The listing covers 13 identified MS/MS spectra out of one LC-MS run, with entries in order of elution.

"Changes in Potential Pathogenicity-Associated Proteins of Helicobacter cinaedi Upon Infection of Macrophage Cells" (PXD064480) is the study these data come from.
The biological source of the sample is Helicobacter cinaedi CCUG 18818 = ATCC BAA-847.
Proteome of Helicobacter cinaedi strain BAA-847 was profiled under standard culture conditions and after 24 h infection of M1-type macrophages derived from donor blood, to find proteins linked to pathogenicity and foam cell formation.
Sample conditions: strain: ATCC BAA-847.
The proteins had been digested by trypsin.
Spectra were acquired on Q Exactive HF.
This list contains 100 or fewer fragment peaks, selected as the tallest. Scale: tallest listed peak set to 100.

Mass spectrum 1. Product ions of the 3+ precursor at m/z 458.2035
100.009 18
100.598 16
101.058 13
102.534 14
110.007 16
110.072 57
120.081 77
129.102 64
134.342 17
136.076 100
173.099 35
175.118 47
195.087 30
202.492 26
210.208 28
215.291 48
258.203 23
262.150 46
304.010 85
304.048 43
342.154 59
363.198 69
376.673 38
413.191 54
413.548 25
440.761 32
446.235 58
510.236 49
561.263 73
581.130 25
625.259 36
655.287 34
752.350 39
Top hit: FGHAYATDM(+15.99)TSR [0.99]
Precursor error: +0.7 ppm; Share of listed intensity explained: 57%; Precursor neutral mass: 1371.589 Da
Annotation:
m/z 136.076: immonium Y
m/z 120.081: immonium F
m/z 561.263: y5-CH4SO
m/z 363.198: y3
m/z 342.154: b3
m/z 446.235: y4-CH4SO
m/z 110.072: immonium H
m/z 413.191: b4
m/z 510.236: y4
m/z 175.118: y1
m/z 262.150: y2
m/z 625.259: y5
m/z 173.099: y3-H2O 2+
m/z 195.087: internal-GH

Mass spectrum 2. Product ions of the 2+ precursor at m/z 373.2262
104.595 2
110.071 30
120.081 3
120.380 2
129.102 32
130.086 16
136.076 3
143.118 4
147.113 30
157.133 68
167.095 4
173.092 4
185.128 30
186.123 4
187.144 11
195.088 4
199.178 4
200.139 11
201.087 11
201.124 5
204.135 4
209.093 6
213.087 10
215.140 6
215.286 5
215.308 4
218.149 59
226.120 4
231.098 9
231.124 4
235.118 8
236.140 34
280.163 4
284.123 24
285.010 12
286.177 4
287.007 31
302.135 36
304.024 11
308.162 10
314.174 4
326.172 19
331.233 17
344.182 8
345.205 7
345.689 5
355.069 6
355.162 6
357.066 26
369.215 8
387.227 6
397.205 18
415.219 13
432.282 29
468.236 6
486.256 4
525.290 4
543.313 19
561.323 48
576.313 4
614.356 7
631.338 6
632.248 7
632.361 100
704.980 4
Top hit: LAETIAK [0.99]
Precursor error: -0.4 ppm; Share of listed intensity explained: 69%; Precursor neutral mass: 744.438 Da
Annotation:
m/z 632.361: y6
m/z 157.133: a2
m/z 218.149: y2
m/z 561.323: y5
m/z 302.135: internal-AET
m/z 129.102: y1-H2O
m/z 185.128: b2
m/z 147.113: y1
m/z 432.282: y4
m/z 284.123: internal-AET-H2O
m/z 543.313: y5-H2O
m/z 326.172: internal-ETI-H2O
m/z 397.205: b4-H2O
m/z 331.233: y3
m/z 130.086: y1-NH3
m/z 415.219: b4
m/z 201.087: internal-AE
m/z 187.144: internal-TI-CO
m/z 200.139: y2-H2O
m/z 213.087: internal-ET-H2O
m/z 231.098: internal-ET
m/z 344.182: internal-ETI
m/z 614.356: y6-H2O
m/z 215.140: internal-TI
m/z 387.227: a4
m/z 201.124: y2-NH3
m/z 286.177: a3
m/z 314.174: b3
m/z 173.092: internal-AE-CO

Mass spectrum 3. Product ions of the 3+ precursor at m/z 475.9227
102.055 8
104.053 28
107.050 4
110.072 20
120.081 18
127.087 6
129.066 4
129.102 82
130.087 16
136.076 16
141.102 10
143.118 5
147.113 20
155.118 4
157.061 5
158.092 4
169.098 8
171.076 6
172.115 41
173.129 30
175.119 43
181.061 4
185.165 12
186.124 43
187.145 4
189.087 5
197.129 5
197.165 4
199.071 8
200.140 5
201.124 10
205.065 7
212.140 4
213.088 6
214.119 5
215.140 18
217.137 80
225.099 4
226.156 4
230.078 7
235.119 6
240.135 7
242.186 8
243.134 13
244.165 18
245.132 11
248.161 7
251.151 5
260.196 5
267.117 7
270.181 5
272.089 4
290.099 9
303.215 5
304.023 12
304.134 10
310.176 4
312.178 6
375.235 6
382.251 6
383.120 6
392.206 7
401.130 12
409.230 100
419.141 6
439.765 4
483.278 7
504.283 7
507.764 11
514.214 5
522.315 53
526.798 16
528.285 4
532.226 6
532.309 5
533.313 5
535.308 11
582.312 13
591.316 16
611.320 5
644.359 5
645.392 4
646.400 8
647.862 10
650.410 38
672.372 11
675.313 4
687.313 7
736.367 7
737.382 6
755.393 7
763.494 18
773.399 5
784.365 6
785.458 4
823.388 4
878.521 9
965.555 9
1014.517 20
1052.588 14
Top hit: MLESSDLKLPHR [0.99]
Precursor error: +1.2 ppm; Share of listed intensity explained: 46%; Protein: ADP-dependent (S)-NAD(P)H-hydrate dehydratase (nnrD, A0AAI8MN23); Protein positions: 211-222; Species: Helicobacter cinaedi; Precursor neutral mass: 1424.746 Da
Annotation:
m/z 409.230: y3
m/z 217.137: a2
m/z 522.315: y4
m/z 175.119: y1
m/z 650.410: y5
m/z 104.053: immonium M
m/z 110.072: immonium H
m/z 763.494: y6
m/z 215.140: internal-LE-CO
m/z 591.316: y10 2+
m/z 526.798: y9 2+
m/z 1052.588: y9
m/z 582.312: y10-H2O 2+
m/z 243.134: internal-LE
m/z 245.132: b2
m/z 647.862: y11 2+
m/z 290.099: internal-SSD
m/z 878.521: y7
m/z 965.555: y8
m/z 242.186: internal-LK
m/z 102.055: immonium E
m/z 483.278: y8 2+
m/z 392.206: y3-NH3
m/z 419.141: internal-ESSD
m/z 382.251: y6 2+
m/z 312.178: y2
m/z 235.119: internal-PH
m/z 272.089: internal-SSD-H2O
m/z 439.765: y7 2+
m/z 158.092: y1-NH3

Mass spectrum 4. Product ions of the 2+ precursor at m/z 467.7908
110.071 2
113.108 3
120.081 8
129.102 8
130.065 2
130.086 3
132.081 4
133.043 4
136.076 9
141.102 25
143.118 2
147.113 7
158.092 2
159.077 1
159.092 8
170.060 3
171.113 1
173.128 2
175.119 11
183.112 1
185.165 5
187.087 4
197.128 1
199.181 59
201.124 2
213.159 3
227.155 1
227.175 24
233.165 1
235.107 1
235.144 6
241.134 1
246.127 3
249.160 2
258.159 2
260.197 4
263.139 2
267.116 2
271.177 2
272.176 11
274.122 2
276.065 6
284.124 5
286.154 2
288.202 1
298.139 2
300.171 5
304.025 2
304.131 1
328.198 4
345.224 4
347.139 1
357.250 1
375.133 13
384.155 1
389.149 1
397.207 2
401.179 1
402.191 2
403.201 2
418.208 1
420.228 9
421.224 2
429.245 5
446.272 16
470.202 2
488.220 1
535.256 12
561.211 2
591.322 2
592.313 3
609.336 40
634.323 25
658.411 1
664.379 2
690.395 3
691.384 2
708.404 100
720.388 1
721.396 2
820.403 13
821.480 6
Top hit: LIVYTGIR [0.99]
Precursor error: +2.5 ppm; Share of listed intensity explained: 57%; Precursor neutral mass: 933.567 Da
Annotation:
m/z 708.404: y6
m/z 199.181: a2
m/z 609.336: y5
m/z 227.175: b2
m/z 446.272: y4
m/z 175.119: y1
m/z 136.076: immonium Y
m/z 821.480: y7
m/z 235.144: internal-VY-CO
m/z 429.245: y4-NH3
m/z 185.165: internal-IV-CO
m/z 328.198: y3-NH3
m/z 345.224: y3
m/z 690.395: y6-H2O
m/z 592.313: y5-NH3
m/z 213.159: internal-IV
m/z 591.322: y5-H2O
m/z 263.139: internal-VY
m/z 158.092: y1-NH3
m/z 691.384: y6-NH3
m/z 271.177: y2-NH3
m/z 143.118: internal-GI-CO
m/z 171.113: internal-GI
m/z 159.077: internal-TG
m/z 288.202: y2
Another precursor seems to contribute: IWVDC(+57.02)IK, 2+, precursor 467.25. Ions: y1 147.113, y2 260.197, b2 300.171, y3 420.228, y4 535.256, y5 634.323, y6 820.403

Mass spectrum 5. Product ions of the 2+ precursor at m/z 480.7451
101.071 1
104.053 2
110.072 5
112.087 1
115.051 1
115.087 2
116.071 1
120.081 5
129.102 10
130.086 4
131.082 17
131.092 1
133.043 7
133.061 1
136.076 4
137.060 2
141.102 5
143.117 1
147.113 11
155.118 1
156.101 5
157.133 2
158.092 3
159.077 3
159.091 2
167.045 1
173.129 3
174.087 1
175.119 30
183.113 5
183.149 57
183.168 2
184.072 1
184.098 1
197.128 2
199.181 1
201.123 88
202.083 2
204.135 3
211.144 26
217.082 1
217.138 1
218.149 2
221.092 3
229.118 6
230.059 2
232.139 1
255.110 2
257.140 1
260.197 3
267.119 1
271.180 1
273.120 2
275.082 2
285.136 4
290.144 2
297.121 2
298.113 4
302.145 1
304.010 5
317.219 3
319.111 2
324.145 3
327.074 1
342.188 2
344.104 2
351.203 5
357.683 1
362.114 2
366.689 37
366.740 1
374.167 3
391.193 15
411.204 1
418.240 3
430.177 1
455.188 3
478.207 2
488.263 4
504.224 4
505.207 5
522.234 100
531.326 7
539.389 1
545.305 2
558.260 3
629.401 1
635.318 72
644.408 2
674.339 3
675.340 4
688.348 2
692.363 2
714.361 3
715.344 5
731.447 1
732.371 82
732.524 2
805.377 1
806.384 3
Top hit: DIPLMTDR [0.99]
Precursor error: +1.1 ppm; Share of listed intensity explained: 71%; Protein: Multifunctional fusion protein (rpoB, A0ABN0B7Z4); Protein positions: 129-136; Species: Helicobacter cinaedi; Precursor neutral mass: 959.476 Da
Annotation:
m/z 522.234: y4
m/z 201.123: a2
m/z 732.371: y6
m/z 635.318: y5
m/z 183.149: internal-IP-CO
m/z 366.689: y6 2+
m/z 175.119: y1
m/z 211.144: internal-IP
m/z 391.193: y3
m/z 229.118: b2
m/z 505.207: y4-NH3
m/z 715.344: y6-NH3
m/z 504.224: y4-H2O
m/z 558.260: internal-PLMTD
m/z 714.361: y6-H2O
m/z 158.092: y1-NH3
m/z 374.167: y3-NH3
m/z 273.120: y2-NH3
m/z 104.053: immonium M
m/z 290.144: y2
m/z 357.683: y6-H2O 2+
m/z 217.082: internal-TD
m/z 112.087: immonium R-NH3
Another precursor seems to contribute: SAC(+57.02)NSIMWHFGK, 3+, precursor 479.89. Ions: y1 147.113, b2 159.077, y2 204.135, y3 351.203, y4 488.263, y5 674.339, y6 805.377

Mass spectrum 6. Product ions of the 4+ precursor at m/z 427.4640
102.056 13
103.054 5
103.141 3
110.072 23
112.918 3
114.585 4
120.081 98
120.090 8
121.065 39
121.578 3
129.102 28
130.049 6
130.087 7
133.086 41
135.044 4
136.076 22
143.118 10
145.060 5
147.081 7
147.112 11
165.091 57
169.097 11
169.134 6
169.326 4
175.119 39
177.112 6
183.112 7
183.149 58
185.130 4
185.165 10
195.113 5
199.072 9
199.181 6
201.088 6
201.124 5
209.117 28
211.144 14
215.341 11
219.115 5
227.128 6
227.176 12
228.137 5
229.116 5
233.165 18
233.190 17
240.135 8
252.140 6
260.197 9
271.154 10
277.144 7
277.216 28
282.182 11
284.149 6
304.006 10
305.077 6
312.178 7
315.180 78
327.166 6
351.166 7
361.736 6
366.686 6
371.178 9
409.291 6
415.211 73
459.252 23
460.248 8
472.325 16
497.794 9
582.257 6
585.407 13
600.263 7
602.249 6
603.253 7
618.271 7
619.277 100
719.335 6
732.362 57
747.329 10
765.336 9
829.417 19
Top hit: EKSGSEFLPLC(+57.02)FHR [0.99]
Precursor error: +1.3 ppm; Share of listed intensity explained: 41%; Protein: Polysaccharide biosynthesis protein (HCBAA847_1709, A0AAI8QHM9); Protein positions: 39-52; Species: Helicobacter cinaedi; Precursor neutral mass: 1705.827 Da
Annotation:
m/z 619.277: y4
m/z 120.081: immonium F
m/z 415.211: y6 2+
m/z 732.362: y5
m/z 175.119: y1
m/z 459.252: y3
m/z 110.072: immonium H
m/z 829.417: y6
m/z 102.056: a1
m/z 747.329: b7-H2O
m/z 765.336: b7
m/z 371.178: internal-PLC(+57.02)
m/z 240.135: b2-H2O
m/z 277.144: y6 3+
m/z 312.178: y2
m/z 600.263: b6-H2O
m/z 618.271: b6
m/z 602.249: y4-NH3
m/z 327.166: b3-H2O
m/z 366.686: y5 2+

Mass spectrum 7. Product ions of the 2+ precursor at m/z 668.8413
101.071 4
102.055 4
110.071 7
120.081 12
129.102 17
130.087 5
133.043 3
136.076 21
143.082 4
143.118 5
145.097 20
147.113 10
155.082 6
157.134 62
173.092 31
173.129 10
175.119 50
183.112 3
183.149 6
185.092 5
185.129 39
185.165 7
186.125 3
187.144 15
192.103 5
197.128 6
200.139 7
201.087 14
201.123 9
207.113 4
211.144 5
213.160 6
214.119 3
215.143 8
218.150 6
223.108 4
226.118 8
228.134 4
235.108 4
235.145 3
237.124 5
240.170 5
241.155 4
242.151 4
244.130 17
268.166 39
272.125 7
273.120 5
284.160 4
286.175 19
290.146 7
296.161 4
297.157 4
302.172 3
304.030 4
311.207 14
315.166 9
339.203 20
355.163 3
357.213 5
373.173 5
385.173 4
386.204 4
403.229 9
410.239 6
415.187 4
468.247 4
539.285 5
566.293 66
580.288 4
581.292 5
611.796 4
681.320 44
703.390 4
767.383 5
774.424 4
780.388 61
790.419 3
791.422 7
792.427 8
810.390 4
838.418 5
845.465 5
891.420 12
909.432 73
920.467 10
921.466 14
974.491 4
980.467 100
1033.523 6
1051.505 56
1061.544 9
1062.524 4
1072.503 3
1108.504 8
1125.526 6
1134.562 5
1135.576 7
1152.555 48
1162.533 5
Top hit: ALTAAEVDYIDR [0.99]
Precursor error: +0.7 ppm; Share of listed intensity explained: 68%; Protein: Aminodeoxyfutalosine synthase (mqnE, A0AAI8MKL7); Protein positions: 135-146; Species: Helicobacter cinaedi; Precursor neutral mass: 1335.668 Da
Annotation:
m/z 980.467: y8
m/z 909.432: y7
m/z 566.293: y4
m/z 157.134: a2
m/z 780.388: y6
m/z 1051.505: y9
m/z 175.119: y1
m/z 1152.555: y10
m/z 681.320: y5
m/z 268.166: b3-H2O
m/z 185.129: b2
m/z 173.092: internal-TA
m/z 136.076: immonium Y
m/z 145.097: internal-TA-CO
m/z 339.203: b4-H2O
m/z 286.175: b3
m/z 244.130: internal-TAA
m/z 201.087: internal-AE
m/z 891.420: y7-H2O
m/z 403.229: y3
m/z 226.118: internal-TAA-H2O
m/z 290.146: y2
m/z 272.125: internal-AAE
m/z 410.239: b5-H2O
m/z 155.082: internal-TA-H2O
m/z 357.213: b4
m/z 273.120: y2-NH3
m/z 373.173: internal-TAAE
m/z 539.285: b6-H2O
m/z 102.055: immonium E
m/z 386.204: y3-NH3
m/z 143.082: internal-AA

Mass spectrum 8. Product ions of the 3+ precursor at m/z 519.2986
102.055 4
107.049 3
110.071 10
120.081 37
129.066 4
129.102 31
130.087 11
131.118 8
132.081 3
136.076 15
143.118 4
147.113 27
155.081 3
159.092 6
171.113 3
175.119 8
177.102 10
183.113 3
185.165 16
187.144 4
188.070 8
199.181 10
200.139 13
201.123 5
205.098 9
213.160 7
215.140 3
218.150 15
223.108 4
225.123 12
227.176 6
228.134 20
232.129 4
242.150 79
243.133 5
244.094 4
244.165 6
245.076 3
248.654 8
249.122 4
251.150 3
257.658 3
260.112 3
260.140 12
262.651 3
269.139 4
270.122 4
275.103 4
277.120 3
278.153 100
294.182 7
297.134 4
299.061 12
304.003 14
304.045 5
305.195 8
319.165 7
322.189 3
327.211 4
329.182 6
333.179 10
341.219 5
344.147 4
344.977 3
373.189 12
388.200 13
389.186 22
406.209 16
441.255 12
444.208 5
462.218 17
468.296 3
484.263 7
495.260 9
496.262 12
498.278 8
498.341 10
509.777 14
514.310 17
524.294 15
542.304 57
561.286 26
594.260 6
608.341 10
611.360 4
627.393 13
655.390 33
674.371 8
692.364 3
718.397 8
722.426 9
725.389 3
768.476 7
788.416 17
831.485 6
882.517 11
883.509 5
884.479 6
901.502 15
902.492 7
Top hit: RVANTIINIVEDAK [0.99]
Precursor error: +0.7 ppm; Share of listed intensity explained: 39%; Precursor neutral mass: 1554.874 Da
Annotation:
m/z 542.304: b5
m/z 120.081: b2-NH3 2+
m/z 655.390: b6
m/z 129.102: y1-H2O
m/z 147.113: y1
m/z 561.286: y5
m/z 514.310: a5
m/z 788.416: y7
m/z 462.218: y4
m/z 218.150: y2
m/z 524.294: b5-H2O
m/z 901.502: y8
m/z 627.393: a6
m/z 200.139: y2-H2O
m/z 441.255: b4
m/z 130.087: y1-NH3
m/z 882.517: b8
m/z 333.179: y3
m/z 674.371: y6
m/z 768.476: b7
m/z 884.479: y8-NH3
m/z 329.182: y6-NH3 2+
m/z 444.208: y4-H2O
m/z 341.219: internal-IIN
m/z 201.123: y2-NH3
m/z 102.055: immonium E
m/z 327.211: b3
m/z 344.147: internal-VED
m/z 262.651: b5-H2O 2+

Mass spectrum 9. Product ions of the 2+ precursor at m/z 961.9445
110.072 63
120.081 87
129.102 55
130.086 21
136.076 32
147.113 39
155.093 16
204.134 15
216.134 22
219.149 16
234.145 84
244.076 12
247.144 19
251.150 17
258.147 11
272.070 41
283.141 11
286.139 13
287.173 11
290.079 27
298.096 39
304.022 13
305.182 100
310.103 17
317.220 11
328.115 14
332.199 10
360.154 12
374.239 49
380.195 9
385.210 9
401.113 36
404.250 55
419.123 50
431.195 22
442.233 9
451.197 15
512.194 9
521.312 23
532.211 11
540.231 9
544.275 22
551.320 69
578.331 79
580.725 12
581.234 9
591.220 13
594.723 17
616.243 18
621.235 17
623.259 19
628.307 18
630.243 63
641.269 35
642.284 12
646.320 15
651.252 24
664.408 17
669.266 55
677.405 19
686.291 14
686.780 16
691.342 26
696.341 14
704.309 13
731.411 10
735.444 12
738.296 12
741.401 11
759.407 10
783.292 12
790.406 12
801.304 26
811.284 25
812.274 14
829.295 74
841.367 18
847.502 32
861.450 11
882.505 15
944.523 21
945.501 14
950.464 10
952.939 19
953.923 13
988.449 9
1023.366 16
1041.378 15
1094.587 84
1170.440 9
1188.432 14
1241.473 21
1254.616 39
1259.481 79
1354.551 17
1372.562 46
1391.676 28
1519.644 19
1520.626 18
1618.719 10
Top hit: EC(+57.02)ELHC(+57.02)PDFAIFVASK [0.99]
Precursor error: +2.2 ppm; Share of listed intensity explained: 70%; Protein: 2-oxoglutarate-acceptor oxidoreductase subunit (oorD, A0AAI8MK68); Protein positions: 61-76; Species: Helicobacter cinaedi; Precursor neutral mass: 1921.874 Da
Annotation:
m/z 305.182: y3
m/z 120.081: immonium F
m/z 234.145: y2
m/z 1094.587: y10
m/z 1259.481: b10
m/z 829.295: b6
m/z 551.320: y5
m/z 630.243: b10 2+
m/z 110.072: immonium H
m/z 669.266: b5
m/z 129.102: y1-H2O
m/z 404.250: y4
m/z 419.123: b3
m/z 1372.562: b11
m/z 272.070: b2-H2O
m/z 1254.616: y11
m/z 298.096: internal-HC(+57.02)
m/z 147.113: y1
m/z 401.113: b3-H2O
m/z 641.269: a5
m/z 1391.676: y12
m/z 290.079: b2
m/z 801.304: a6
m/z 691.342: internal-PDFAIF
m/z 811.284: b6-H2O
m/z 651.252: b5-H2O
m/z 544.275: internal-PDFAI
m/z 216.134: y2-H2O
m/z 431.195: internal-PDFA
m/z 1241.473: b10-H2O
m/z 130.086: y1-NH3
m/z 247.144: internal-FV
m/z 1519.644: b12
m/z 952.939: parent-H2O 2+
m/z 251.150: internal-LH
m/z 621.235: b10-H2O 2+
m/z 664.408: y6
m/z 1354.551: b11-H2O
m/z 594.723: b9 2+
m/z 219.149: internal-FV-CO
m/z 1023.366: b8-H2O
m/z 686.780: b11 2+
m/z 882.505: y8
m/z 1041.378: b8
m/z 696.341: y12 2+
m/z 1188.432: b9
m/z 360.154: internal-PDF
m/z 735.444: y7
m/z 532.211: b4
m/z 287.173: y3-H2O
m/z 332.199: internal-FAI
m/z 1618.719: b13
m/z 380.195: internal-ELH
m/z 1170.440: b9-H2O

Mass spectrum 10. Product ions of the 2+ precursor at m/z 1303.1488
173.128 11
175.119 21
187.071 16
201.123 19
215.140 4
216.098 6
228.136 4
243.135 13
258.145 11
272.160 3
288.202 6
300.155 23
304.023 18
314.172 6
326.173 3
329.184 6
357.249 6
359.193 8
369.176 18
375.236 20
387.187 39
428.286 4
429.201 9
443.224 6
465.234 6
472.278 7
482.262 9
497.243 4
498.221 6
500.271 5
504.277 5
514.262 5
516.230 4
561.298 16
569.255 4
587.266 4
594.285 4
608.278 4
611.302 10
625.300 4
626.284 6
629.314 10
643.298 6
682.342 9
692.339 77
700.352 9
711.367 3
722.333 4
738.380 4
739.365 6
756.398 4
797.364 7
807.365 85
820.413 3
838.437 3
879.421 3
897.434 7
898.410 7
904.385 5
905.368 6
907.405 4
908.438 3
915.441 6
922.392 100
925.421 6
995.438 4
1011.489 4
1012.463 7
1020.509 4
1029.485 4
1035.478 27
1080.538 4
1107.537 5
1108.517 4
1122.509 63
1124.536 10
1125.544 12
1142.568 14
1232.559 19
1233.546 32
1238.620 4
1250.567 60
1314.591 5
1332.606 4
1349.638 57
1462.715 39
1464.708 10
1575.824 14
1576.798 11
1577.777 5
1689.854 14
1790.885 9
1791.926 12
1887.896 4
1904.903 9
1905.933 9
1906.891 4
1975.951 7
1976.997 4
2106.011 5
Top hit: SLGEIEANTNLLVQSINDM(+15.99)AESIK [0.90]
Precursor error: -4.7 ppm; Share of listed intensity explained: 24%; Precursor neutral mass: 2604.283 Da
Annotation:
m/z 387.187: b4
m/z 300.155: internal-LGE
m/z 201.123: b2
m/z 369.176: b4-H2O
m/z 1142.568: b11
m/z 1125.544: b11-NH3
m/z 1791.926: y16
m/z 258.145: b3
m/z 173.128: a2
m/z 611.302: b6-H2O
m/z 629.314: b6
m/z 700.352: b7
m/z 682.342: b7-H2O
m/z 482.262: b5-H2O
m/z 429.201: internal-GEIE
m/z 359.193: a4
m/z 1012.463: b10-NH3
m/z 472.278: a5
m/z 897.434: b9-H2O
m/z 797.364: b8-NH3
m/z 898.410: b9-NH3
m/z 314.172: internal-IEA
m/z 915.441: b9
m/z 443.224: internal-NTNL
m/z 329.184: internal-TNL
m/z 500.271: b5
m/z 1976.997: y18
m/z 1238.620: b12-NH3
m/z 1029.485: b10

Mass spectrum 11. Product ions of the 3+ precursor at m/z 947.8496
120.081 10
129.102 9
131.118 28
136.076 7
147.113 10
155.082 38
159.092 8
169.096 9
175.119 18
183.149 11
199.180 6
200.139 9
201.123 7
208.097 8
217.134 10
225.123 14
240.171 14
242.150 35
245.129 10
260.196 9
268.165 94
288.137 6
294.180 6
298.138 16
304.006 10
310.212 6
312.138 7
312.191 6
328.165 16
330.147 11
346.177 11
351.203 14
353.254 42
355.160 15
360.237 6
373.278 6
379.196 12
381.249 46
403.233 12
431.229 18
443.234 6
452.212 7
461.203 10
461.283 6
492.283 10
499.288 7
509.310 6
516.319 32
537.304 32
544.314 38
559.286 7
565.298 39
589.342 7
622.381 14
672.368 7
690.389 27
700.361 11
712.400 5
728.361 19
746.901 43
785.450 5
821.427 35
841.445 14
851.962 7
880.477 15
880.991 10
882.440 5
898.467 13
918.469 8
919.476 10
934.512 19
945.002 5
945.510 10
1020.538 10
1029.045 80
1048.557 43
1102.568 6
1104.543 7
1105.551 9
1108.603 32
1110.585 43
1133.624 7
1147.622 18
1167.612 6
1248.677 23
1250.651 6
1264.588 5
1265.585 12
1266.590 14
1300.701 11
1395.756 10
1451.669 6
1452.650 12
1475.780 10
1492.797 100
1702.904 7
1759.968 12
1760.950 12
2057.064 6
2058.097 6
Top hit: LQPGLIYPAEGPIPFTVNLMTQTGKR [0.99]
Precursor error: +0.4 ppm; Share of listed intensity explained: 64%; Protein: Flagellar protein FliL (fliL, A0AAI8MMR6); Protein positions: 87-112; Species: Helicobacter cinaedi; Precursor neutral mass: 2840.527 Da
Annotation:
m/z 1492.797: y13
m/z 268.165: internal-PGL
m/z 1029.045: y19 2+
m/z 381.249: internal-PGLI
m/z 1048.557: y9
m/z 1110.585: y20 2+
m/z 746.901: y13 2+
m/z 565.298: internal-PAEGPI
m/z 544.314: internal-PGLIY
m/z 155.082: internal-PG
m/z 242.150: b2
m/z 821.427: y7
m/z 690.389: y6
m/z 1248.677: y11
m/z 934.512: y8
m/z 1147.622: y10
m/z 175.119: y1
m/z 328.165: internal-PFT-H2O
m/z 298.138: internal-PAE
m/z 880.477: y16 2+
m/z 355.160: internal-PAEG
m/z 225.123: b2-NH3
m/z 1759.968: y16
m/z 379.196: b4-NH3
m/z 346.177: internal-PFT
m/z 1300.701: y24 2+
m/z 492.283: b5-NH3
m/z 1475.780: y13-NH3
m/z 1395.756: y12
m/z 120.081: immonium F
m/z 245.129: internal-PF
m/z 217.134: internal-PF-CO
m/z 461.203: internal-YPAE
m/z 1020.538: y19-NH3 2+
m/z 945.510: y17 2+ iso1
m/z 169.096: internal-PA
m/z 1702.904: y15
m/z 452.212: internal-PAEGP
m/z 136.076: immonium Y
m/z 201.123: internal-TV
m/z 589.342: y5
m/z 672.368: y6-H2O
m/z 559.286: internal-PFTVN
m/z 851.962: y15 2+
m/z 360.237: y3
m/z 509.310: b5
m/z 461.283: y4
m/z 2057.064: y19
m/z 785.450: b7
m/z 945.002: y17 2+
Another precursor seems to contribute: MPTLWC(+57.02)WGC(+57.02)GDGVILK, 2+, precursor 946.95. Ions: y1 147.113, y2 260.196, b3 330.147, y3 373.278, b4 443.234, y9 918.469, y11 1264.588

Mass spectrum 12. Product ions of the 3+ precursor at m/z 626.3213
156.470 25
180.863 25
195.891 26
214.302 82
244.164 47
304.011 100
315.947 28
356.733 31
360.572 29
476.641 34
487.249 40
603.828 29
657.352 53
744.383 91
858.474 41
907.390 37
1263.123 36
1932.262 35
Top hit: QIC(+57.02)DFTAALLSAVENPK [0.90]
Precursor error: +1.1 ppm; Share of listed intensity explained: 34%; Precursor neutral mass: 1875.942 Da
Annotation:
m/z 744.383: y7
m/z 657.352: y6
m/z 244.164: y2
m/z 487.249: y4
m/z 907.390: b8

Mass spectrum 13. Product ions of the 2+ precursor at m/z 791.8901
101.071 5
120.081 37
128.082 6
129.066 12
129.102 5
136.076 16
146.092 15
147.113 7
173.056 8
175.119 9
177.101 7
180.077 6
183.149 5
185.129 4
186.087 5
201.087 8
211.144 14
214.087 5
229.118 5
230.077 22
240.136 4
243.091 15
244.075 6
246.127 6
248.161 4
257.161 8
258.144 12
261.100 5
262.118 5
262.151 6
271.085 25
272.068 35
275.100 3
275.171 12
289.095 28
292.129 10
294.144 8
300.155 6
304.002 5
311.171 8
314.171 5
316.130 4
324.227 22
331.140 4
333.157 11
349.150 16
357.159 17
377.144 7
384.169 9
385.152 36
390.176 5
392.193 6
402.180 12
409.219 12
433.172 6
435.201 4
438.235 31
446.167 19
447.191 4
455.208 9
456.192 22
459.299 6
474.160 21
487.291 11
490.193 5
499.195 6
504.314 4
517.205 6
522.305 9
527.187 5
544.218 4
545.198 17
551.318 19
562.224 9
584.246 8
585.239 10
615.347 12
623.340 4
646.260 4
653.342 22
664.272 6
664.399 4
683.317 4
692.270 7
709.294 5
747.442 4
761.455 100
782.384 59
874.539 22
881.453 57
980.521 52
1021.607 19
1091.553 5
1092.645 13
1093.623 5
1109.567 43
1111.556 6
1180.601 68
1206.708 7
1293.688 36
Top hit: QC(+57.02)IAEVVEMIFSR picked at isotope +1 [0.90]
Share of listed intensity explained: 47%; Precursor neutral mass: 1581.766 Da (M+1 peak)
Annotation:
m/z 1180.601: y10
m/z 782.384: y6
m/z 881.453: y7
m/z 980.521: y8
m/z 1109.567: y9
m/z 120.081: immonium F
m/z 385.152: b3-NH3
m/z 1293.688: y11
m/z 272.068: b2-NH3
m/z 289.095: b2
m/z 271.085: b2-H2O
m/z 653.342: y5
m/z 456.192: b4-NH3
m/z 409.219: y3
m/z 402.180: b3
m/z 384.169: b3-H2O
m/z 522.305: y4
m/z 455.208: b4-H2O
m/z 175.119: y1
m/z 584.246: b5-H2O
m/z 201.087: internal-AE
m/z 262.151: y2
m/z 392.193: y3-NH3
m/z 300.155: internal-AEV
m/z 261.100: a2
m/z 101.071: a1
m/z 1091.553: y9-H2O
m/z 314.171: internal-IAE
m/z 229.118: internal-EV
m/z 683.317: b6-H2O
m/z 185.129: internal-IA